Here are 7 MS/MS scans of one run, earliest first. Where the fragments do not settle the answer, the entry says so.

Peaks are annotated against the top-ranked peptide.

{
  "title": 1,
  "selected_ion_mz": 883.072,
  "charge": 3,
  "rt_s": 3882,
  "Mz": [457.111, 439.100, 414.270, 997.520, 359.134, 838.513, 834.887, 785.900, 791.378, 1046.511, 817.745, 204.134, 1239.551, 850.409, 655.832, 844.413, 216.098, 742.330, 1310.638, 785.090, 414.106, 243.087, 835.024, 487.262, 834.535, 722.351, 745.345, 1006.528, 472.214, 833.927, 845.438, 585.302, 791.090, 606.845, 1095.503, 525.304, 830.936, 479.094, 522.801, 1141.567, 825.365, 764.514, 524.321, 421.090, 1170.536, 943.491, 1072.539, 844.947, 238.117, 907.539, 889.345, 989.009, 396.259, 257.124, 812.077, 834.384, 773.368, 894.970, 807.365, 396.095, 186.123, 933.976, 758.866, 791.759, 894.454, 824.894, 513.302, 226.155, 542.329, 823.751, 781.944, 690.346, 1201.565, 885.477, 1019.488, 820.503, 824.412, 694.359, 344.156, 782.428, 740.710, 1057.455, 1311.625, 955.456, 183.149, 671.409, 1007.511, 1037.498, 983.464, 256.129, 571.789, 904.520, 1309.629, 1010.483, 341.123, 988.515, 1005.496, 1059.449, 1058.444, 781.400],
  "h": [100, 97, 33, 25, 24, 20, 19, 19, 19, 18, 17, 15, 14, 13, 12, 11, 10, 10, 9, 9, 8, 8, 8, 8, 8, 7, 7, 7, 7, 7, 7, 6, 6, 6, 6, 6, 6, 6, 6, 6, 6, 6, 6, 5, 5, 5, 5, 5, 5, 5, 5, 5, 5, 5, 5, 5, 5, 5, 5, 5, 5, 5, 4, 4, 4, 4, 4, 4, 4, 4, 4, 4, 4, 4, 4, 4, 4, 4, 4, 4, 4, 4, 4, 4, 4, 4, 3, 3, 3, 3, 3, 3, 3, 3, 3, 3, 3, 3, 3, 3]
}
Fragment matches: 186.123 = y(2)-H2O; 204.134 = y(2); 216.098 = b(2); 344.156 = b(3); 396.259 = y(4)-H2O; 414.270 = y(4); 472.214 = b(4); 522.801 = y(10)-H3PO4^2; 525.304 = y(5)-NH3; 542.329 = y(5); 571.789 = y(10)^2; 585.302 = b(5); 606.845 = y(12)-H3PO4^2; 655.832 = y(12)^2; 690.346 = y(13)-H3PO4^2; 694.359 = a(6); 722.351 = b(6); 791.378 = b(7)-H3PO4; 830.936 = y(16)-H3PO4^2; 838.513 = y(8); 850.409 = precursor-H3PO4^3; 907.539 = y(9)-H3PO4; 1170.536 = b(10); 1239.551 = b(11)-H3PO4
Hits:
- SQQQLHS(+79.97)PALS(+79.97)PAHS(+79.97)PAKQPLGK - almost certain, 99%
Chemical formula: C105H174N33O41P3; Calculated monoisotopic mass: 2646.1758 Da

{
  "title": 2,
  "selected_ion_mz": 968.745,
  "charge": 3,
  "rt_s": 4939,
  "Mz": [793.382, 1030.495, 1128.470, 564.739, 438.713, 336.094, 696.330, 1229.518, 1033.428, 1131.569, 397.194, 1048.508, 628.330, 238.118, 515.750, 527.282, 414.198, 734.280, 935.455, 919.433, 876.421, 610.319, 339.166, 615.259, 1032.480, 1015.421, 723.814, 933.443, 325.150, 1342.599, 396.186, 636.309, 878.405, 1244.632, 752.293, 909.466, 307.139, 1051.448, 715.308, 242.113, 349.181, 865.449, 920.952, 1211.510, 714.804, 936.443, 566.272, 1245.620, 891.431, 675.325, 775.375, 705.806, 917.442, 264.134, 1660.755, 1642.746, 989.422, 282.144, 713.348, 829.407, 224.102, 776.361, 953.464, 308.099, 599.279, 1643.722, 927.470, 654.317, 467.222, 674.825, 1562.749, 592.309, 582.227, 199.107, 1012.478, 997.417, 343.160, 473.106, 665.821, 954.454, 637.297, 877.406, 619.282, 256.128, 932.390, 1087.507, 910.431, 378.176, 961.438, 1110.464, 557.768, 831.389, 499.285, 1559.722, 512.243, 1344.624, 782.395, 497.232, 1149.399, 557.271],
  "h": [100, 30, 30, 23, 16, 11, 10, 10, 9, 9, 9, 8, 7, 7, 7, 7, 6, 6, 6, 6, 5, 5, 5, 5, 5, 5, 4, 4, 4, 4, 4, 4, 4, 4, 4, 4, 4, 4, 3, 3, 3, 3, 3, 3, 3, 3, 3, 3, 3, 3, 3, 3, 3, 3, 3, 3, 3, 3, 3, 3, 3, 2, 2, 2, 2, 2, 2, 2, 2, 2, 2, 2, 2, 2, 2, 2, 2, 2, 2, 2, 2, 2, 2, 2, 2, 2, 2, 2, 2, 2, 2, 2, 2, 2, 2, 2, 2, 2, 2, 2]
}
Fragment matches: 199.107 = int(PT); 224.102 = int(PGS-H2O); 238.118 = int(TPG-H2O); 242.113 = int(PGS); 256.128 = int(TPG); 264.134 = int(PPS-H2O); 282.144 = int(PPS); 336.094 = int(PGT(+79.97)); 343.160 = int(TPGS); 349.181 = y(3); 397.194 = y(7)^2; 414.198 = int(PGSTA); 438.713 = y(8)-H3PO4^2; 467.222 = y(9)-H3PO4^2; 512.243 = y(4); 515.750 = y(10)-H3PO4^2; 527.282 = int(PGSTAI); 564.739 = y(10)^2; 566.272 = y(11)-H3PO4^2; 582.227 = b(6); 599.279 = y(5); 615.259 = y(11)^2; 696.330 = y(6); 752.293 = b(8)-H3PO4; 775.375 = y(7)-H2O; 776.361 = y(7)-NH3; 793.382 = y(7); 829.407 = y(17)-H3PO4^2; 876.421 = y(8)-H3PO4; 878.405 = y(17)^2; 933.443 = y(9)-H3PO4; 1030.495 = y(10)-H3PO4; 1051.448 = b(11)-H3PO4; 1110.464 = y(10)-H2O; 1128.470 = y(10); 1211.510 = y(11)-H2O; 1229.518 = y(11); 1244.632 = y(12)-H3PO4; 1342.599 = y(12)
Hits:
- AGKS(+79.97)GTST(+79.97)PTTPGSTAITPGT(+79.97)PPSYSSR - less likely, 30%
- AGKS(+79.97)GTS(+79.97)TPTTPGSTAITPGT(+79.97)PPSYSSR - less likely, 20%
- AGKS(+79.97)GTSTPTT(+79.97)PGSTAITPGT(+79.97)PPSYSSR - less likely, 15%
- AGKSGT(+79.97)S(+79.97)TPTTPGSTAITPGT(+79.97)PPSYSSR - less likely, 5%
- none of these - less likely, 30%
Positional isomers that this scan does not fully resolve.

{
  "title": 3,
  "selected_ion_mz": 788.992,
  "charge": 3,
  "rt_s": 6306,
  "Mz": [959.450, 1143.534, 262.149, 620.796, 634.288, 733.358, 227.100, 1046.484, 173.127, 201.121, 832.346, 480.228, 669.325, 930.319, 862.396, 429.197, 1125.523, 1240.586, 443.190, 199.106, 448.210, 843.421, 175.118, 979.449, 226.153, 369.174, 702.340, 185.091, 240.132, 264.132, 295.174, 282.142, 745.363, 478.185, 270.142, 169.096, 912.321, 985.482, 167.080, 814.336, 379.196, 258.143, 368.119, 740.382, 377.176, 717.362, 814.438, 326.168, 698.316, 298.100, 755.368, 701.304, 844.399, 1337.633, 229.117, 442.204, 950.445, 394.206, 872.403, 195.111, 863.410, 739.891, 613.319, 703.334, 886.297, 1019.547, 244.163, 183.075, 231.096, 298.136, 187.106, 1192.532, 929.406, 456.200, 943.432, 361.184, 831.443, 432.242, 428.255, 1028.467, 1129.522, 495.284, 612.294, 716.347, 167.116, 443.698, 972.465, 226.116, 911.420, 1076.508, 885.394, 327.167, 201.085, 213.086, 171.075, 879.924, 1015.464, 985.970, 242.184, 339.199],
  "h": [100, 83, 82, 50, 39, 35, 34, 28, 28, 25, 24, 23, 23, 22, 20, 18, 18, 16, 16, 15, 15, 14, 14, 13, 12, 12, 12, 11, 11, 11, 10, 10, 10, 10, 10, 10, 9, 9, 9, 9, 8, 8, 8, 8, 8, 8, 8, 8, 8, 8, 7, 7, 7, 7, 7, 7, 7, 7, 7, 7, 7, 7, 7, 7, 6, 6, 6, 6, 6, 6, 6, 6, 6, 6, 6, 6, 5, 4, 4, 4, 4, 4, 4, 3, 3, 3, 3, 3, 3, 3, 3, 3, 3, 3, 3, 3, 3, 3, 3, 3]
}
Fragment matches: 167.080 = int(PS-H2O); 167.116 = int(PP-CO); 173.127 = a(2); 175.118 = y(1); 185.091 = int(PS); 195.111 = int(PP); 199.106 = int(PE-CO); 201.121 = b(2); 226.153 = int(PK); 227.100 = int(PE); 229.117 = int(EV); 262.149 = y(2); 264.132 = int(PPS-H2O); 270.142 = b(3)-H3PO4; 282.142 = int(PPS); 326.168 = int(PEV); 368.119 = b(3); 377.176 = y(3); 379.196 = int(PPPS); 448.210 = y(4); 480.228 = y(8)^2; 495.284 = b(5)-H3PO4; 620.796 = y(11)^2; 634.288 = y(5); 669.325 = y(12)^2; 733.358 = y(6); 862.396 = y(7); 959.450 = y(8); 1028.467 = y(9)-H2O; 1046.484 = y(9); 1125.523 = y(10)-H2O; 1143.534 = y(10); 1240.586 = y(11); 1337.633 = y(12)
Hits:
- SLS(+79.97)PKS(+79.97)TS(+79.97)PPPSPEVWADSR - about even, 55%
- SLS(+79.97)PKST(+79.97)S(+79.97)PPPSPEVWADSR - less likely, 25%
- SLS(+79.97)PKS(+79.97)T(+79.97)SPPPSPEVWADSR - less likely, 15%
Positional isomers that this scan does not fully resolve.

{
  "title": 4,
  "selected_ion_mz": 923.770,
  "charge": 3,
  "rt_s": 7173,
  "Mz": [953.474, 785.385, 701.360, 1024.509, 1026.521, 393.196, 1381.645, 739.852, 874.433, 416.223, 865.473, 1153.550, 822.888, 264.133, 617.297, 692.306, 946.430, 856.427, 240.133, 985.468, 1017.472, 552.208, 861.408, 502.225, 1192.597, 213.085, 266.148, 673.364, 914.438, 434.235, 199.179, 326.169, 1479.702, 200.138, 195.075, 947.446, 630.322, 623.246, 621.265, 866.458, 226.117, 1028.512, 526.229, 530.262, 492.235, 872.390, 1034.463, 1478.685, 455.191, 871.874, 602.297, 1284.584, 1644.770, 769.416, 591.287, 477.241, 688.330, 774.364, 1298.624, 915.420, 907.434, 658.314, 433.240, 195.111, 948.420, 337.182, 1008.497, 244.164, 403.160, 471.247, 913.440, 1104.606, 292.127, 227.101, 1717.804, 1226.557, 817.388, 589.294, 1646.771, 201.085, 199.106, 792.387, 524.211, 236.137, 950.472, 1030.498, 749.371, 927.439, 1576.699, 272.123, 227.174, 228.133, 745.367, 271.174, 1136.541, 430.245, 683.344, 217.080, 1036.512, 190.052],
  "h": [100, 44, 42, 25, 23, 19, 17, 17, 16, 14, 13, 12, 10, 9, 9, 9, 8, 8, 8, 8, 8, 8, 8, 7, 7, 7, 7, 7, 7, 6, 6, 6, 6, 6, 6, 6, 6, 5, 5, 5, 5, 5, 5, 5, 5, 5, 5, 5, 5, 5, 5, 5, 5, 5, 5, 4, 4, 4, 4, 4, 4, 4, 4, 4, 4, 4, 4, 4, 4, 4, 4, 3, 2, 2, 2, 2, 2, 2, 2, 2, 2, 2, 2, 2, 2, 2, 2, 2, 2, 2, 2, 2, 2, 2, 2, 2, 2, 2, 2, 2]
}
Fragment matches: 195.111 = int(PP); 200.138 = b(2); 201.085 = int(AE); 213.085 = int(PD); 240.133 = int(APA); 266.148 = int(PAP); 271.174 = b(3); 272.123 = int(AAE); 326.169 = int(PDL); 337.182 = int(APAP); 393.196 = y(8)^2; 403.160 = int(AAEM); 416.223 = y(4); 455.191 = int(PPME); 477.241 = y(10)^2; 526.229 = int(PPMEA); 530.262 = y(5); 602.297 = b(6); 617.297 = y(6); 673.364 = a(7); 683.344 = b(7)-H2O; 688.330 = y(7); 701.360 = b(7); 739.852 = y(15)^2; 774.364 = y(16)-H3PO4^2; 785.385 = y(8); 822.888 = y(17)-H3PO4^2; 856.427 = y(9); 871.874 = y(17)^2; 913.440 = b(9); 914.438 = b(9) M+1; 948.420 = b(18)-NH3^2; 953.474 = y(10); 985.468 = y(20)-H3PO4^2; 1024.509 = y(11); 1026.521 = b(10); 1034.463 = y(20)^2; 1153.550 = y(12); 1192.597 = b(12)-H3PO4; 1284.584 = y(13); 1381.645 = y(14); 1478.685 = y(15); 1644.770 = y(17)-H3PO4; 1646.771 = b(16)-H3PO4; 1717.804 = b(17)-H3PO4
Hits:
- AKAAEMVPDLPS(+79.97)PPMEAPAPASNPSGR picked at isotope +1 - almost certain, 99%
Chemical formula: C115H187N32O41PS2; Calculated monoisotopic mass: 2767.2711 Da

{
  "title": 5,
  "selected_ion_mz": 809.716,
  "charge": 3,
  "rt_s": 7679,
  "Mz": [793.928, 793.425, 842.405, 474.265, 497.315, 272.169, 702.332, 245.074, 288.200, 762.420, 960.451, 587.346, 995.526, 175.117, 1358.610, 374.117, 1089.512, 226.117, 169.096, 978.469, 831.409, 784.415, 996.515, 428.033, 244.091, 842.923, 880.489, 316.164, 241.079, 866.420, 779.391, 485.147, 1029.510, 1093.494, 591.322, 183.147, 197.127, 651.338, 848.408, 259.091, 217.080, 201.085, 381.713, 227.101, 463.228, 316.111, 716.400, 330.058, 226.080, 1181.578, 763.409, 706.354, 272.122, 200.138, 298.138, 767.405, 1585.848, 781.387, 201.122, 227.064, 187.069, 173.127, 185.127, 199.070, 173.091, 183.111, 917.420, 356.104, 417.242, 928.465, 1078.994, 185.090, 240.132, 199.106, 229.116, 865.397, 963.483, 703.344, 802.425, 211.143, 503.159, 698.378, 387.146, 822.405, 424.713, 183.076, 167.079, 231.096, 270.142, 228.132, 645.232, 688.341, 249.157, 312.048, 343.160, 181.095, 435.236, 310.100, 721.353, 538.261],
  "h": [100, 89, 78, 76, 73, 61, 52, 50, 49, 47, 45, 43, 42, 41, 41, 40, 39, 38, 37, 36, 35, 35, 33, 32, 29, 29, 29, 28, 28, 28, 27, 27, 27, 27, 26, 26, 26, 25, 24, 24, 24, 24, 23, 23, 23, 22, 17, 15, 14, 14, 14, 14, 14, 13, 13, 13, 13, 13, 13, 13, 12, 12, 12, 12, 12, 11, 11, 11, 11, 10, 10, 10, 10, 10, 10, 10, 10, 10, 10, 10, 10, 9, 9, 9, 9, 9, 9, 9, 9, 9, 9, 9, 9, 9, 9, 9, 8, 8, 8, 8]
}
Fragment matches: 175.117 = y(1); 272.122 = b(3); 272.169 = y(2); 316.111 = int(AED); 316.164 = int(PAF); 356.104 = int(EDE-H2O); 374.117 = int(EDE); 387.146 = b(4); 463.228 = int(PAFF); 497.315 = y(4); 503.159 = int(EDEE); 538.261 = int(FFKN(+0.98)); 591.322 = int(PAFFK); 645.232 = b(6); 706.354 = int(PAFFKN(+0.98)); 767.405 = y(8)-H3PO4; 793.425 = y(15)-H3PO4^2; 793.928 = y(15)-H3PO4^2 M+1; 842.405 = y(15)^2; 880.489 = y(9)-H3PO4; 960.451 = y(9)-H2O; 978.469 = y(9); 995.526 = y(10)-H3PO4; 1029.510 = y(19)-H3PO4^2; 1093.494 = y(10); 1585.848 = y(15)-H3PO4
Hits:
- AAEDEEVPAFFKN(+0.98)LGSGS(+79.97)PKPR - highly likely, 90%
Chemical formula: C104H160N27O38P; Calculated monoisotopic mass: 2426.1155 Da

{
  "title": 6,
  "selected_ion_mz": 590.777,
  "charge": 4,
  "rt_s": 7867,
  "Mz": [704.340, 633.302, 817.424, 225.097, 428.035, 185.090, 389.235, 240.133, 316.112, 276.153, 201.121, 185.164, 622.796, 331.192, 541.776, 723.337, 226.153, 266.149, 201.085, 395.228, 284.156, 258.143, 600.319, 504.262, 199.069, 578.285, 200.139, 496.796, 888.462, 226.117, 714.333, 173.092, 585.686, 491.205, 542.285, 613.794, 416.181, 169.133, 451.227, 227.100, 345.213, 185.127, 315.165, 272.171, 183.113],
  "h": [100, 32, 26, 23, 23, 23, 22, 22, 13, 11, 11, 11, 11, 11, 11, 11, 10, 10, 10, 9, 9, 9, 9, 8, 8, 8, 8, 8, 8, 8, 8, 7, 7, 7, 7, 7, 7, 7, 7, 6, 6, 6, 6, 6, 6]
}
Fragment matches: 173.092 = int(EA-CO); 183.113 = int(SL-H2O); 185.127 = int(AL); 201.085 = int(EA); 201.121 = int(SL); 225.097 = b(2); 258.143 = y(2)-H2O; 276.153 = y(2); 316.112 = int(AED); 389.235 = y(3); 491.205 = b(13)^3; 504.262 = y(4); 622.796 = b(12)-H3PO4^2; 633.302 = y(5); 704.340 = y(6); 817.424 = y(7); 888.462 = y(8)
Hits:
- HSSLGDHKS(+79.97)LEAEALAEDIEK picked at isotope +1 - about even, 50%
- HSS(+79.97)LGDHKSLEAEALAEDIEK picked at isotope +1 - about even, 40%
Positional isomers that this scan does not fully resolve.

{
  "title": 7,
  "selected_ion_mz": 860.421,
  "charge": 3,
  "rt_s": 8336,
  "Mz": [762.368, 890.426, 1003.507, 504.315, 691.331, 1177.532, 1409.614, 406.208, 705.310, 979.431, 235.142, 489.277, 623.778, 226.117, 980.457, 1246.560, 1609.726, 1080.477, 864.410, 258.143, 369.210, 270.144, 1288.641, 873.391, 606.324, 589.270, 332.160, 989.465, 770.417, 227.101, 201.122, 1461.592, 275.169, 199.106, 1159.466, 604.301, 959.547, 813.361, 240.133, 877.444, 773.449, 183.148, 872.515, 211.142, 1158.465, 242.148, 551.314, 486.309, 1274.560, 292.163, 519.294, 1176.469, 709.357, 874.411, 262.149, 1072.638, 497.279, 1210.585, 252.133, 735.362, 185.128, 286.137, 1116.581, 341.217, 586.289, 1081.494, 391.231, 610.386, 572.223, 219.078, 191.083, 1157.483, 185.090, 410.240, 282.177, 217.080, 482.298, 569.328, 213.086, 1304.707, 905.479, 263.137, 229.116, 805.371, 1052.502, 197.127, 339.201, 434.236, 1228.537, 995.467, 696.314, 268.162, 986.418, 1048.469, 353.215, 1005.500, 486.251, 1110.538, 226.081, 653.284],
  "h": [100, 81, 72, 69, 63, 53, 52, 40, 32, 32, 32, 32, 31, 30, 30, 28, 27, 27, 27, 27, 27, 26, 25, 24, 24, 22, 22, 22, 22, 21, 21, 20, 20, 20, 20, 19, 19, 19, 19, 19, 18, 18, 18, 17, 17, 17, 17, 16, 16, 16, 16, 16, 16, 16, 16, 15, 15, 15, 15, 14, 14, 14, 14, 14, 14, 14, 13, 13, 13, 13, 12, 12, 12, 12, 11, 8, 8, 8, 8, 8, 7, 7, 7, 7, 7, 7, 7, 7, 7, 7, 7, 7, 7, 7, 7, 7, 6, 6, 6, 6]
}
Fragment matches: 235.142 = a(2); 252.133 = int(PTA-H2O); 258.143 = y(2)-NH3; 263.137 = b(2); 270.144 = int(PTA); 275.169 = y(2); 332.160 = int(SIM); 369.210 = int(PTAV); 391.231 = b(3); 406.208 = y(3); 486.309 = b(4)-H2O; 504.315 = b(4); 519.294 = y(4); 569.328 = int(PTAVSL); 606.324 = y(5); 623.778 = y(11)-H3PO4^2; 705.310 = y(12)-H3PO4^2; 735.362 = y(6); 773.449 = b(7); 805.371 = y(14)-H3PO4^2; 864.410 = y(7); 872.515 = b(8); 890.426 = y(16)-H3PO4^2; 959.547 = b(9); 979.431 = y(8); 989.465 = y(18)-H3PO4^2; 1072.638 = b(10); 1246.560 = y(11)-H3PO4; 1304.707 = b(12)-H2O; 1409.614 = y(12)-H3PO4; 1609.726 = y(14)-H3PO4
Hits:
- VYKLPTAVSLYSPT(+79.97)DEQ(+0.98)SIMQK - highly likely, 90%
Chemical formula: C112H180N25O40PS; Calculated monoisotopic mass: 2578.2278 Da

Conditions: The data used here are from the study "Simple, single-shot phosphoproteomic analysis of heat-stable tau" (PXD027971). Species in the dataset: Macaca mulatta and Rattus norvegicus. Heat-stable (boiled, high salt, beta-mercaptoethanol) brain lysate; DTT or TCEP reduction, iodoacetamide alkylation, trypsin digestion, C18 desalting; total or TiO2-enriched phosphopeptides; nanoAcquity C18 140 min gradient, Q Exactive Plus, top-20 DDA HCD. The sample: material: dorsolateral prefrontal cortex; time: 25.3 years of age; age group: aged; extract: heat-stable fraction, TiO2 phosphopeptide enrichment. The protease here was trypsin.